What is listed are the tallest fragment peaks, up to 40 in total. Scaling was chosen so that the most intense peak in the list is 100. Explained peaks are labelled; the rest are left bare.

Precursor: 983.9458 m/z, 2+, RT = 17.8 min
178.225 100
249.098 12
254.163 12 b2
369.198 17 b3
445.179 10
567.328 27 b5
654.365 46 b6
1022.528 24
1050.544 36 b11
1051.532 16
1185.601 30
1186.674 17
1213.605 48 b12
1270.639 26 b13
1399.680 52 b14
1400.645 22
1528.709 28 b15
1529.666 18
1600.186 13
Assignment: RPDVVSPGGNAYGEEM[Oxidation]TAT
Chance of being right: 0.90
PTMs: oxidation on M16
Theoretical neutral mass: 1965.8738 Da
Matched intensity: 53%
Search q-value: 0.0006
Neutral mass: 1965.877 Da

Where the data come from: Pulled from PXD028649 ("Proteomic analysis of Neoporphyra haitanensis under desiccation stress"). Material from Pyropia haitanensis was analysed. Recorded for this sample: material: thalli; treatment: desiccation to 5% relative water content. Peptides were generated by digestion with trypsin. The mass spectrometer used was Orbitrap Fusion Lumos, with HCD as the fragmentation method.